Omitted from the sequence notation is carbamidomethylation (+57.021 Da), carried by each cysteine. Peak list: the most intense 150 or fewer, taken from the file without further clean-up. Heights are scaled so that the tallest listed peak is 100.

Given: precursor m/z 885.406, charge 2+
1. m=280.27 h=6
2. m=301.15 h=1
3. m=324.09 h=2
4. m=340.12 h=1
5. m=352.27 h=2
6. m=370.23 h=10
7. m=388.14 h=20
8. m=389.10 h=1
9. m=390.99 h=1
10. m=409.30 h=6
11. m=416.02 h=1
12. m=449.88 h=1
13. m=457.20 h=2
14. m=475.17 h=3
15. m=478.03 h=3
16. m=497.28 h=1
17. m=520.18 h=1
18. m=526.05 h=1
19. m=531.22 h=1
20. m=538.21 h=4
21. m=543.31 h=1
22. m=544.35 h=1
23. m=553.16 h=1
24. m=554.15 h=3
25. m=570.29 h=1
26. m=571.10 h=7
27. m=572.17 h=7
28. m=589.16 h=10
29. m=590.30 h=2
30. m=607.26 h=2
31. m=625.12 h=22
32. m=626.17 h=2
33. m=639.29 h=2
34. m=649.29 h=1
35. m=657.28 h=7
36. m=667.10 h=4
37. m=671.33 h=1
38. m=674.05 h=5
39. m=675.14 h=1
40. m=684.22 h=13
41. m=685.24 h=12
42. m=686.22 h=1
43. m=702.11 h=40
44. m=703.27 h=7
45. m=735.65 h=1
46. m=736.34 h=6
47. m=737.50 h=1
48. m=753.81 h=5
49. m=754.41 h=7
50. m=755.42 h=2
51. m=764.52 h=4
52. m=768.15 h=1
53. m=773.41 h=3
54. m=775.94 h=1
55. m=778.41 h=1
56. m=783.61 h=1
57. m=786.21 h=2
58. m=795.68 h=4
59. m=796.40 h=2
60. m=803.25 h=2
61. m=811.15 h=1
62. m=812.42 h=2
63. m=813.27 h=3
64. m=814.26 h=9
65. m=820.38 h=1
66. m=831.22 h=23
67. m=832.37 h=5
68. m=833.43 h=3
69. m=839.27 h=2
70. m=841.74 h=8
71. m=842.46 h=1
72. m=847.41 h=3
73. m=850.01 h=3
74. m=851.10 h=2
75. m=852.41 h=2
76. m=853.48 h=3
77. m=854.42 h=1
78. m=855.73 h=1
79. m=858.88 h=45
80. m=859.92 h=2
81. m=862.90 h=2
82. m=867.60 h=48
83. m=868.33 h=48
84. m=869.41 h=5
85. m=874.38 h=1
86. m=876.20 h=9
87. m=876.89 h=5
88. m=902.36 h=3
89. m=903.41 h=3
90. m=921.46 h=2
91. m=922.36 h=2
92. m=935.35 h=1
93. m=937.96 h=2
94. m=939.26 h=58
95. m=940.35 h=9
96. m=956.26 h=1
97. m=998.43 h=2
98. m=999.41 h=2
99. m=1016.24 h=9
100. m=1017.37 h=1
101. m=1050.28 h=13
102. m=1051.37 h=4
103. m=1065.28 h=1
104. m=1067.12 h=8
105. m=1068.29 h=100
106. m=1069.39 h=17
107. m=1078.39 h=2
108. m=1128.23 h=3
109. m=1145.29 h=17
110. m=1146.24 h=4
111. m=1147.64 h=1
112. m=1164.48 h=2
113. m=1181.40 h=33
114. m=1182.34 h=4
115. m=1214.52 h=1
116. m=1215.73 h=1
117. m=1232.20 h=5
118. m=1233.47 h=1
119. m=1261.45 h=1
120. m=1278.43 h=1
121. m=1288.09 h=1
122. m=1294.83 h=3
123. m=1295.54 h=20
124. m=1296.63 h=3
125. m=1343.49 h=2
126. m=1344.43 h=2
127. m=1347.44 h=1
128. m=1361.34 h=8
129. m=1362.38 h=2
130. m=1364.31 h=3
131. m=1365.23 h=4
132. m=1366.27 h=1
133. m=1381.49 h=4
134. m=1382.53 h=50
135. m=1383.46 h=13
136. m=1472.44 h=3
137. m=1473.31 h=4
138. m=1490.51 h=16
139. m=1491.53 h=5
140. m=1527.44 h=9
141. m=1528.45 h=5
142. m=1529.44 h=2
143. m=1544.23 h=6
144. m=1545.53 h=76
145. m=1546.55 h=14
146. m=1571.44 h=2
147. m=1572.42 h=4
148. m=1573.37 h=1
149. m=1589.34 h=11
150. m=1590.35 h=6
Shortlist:
  SHYSNIEANESEEVR[+6.0201] 99%
Elemental formula: C66[13C]6H110N22O30
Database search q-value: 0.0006
Ion assignments: 538.21 = y4, 625.12 = y5, 868.33 = y7, 939.26 = y8, 1068.29 = y9, 1181.40 = y10, 1295.54 = y11, 1382.53 = y12, 1545.53 = y13, 841.74 = y14++, 388.14 = b3, 475.17 = b4, 589.16 = b5, 702.11 = b6, 831.22 = b7, 902.36 = b8, 1016.24 = b9, 1145.29 = b10, 1361.34 = b12, 1490.51 = b13, 1050.28 = y9-H2O, 1527.44 = y13-H2O, 571.10 = b5-H2O, 572.17 = b5-NH3, 684.22 = b6-H2O, 813.27 = b7-H2O, 814.26 = b7-NH3, 1128.23 = b10-NH3, 1344.43 = b12-NH3, 1472.44 = b13-H2O, 1571.44 = b14-H2O, 1572.42 = b14-NH3, 876.20 = precursor-H2O++, 389.10 = b3 iso1, 590.30 = b5 iso1, 626.17 = y5 iso1, 703.27 = b6 iso1, 832.37 = b7 iso1, 869.41 = y7 iso1, 940.35 = y8 iso1, 1017.37 = b9 iso1, 1069.39 = y9 iso1, 1146.24 = b10 iso1, 1182.34 = y10 iso1, 1296.63 = y11 iso1, 1362.38 = b12 iso1, 1383.46 = y12 iso1, 1491.53 = b13 iso1, 1546.55 = y13 iso1, 1573.37 = b14-NH3 iso1

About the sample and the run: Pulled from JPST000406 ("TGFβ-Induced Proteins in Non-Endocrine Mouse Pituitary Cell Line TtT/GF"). Biological source: Mus musculus. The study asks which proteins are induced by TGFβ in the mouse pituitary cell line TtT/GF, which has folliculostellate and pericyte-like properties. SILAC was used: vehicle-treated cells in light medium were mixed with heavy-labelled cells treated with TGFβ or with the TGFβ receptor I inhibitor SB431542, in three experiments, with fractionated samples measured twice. The sample: strain: TtT/GF; material: cultured cells; silac mix: vehicle (light) and SB431542 TGFβ receptor I inhibitor (heavy); fraction: fraction 4. Protein digestion was performed with trypsin. Acquisition instrument: LTQ Orbitrap. Fragments were measured at unit resolution, so match them within 0.5 m/z.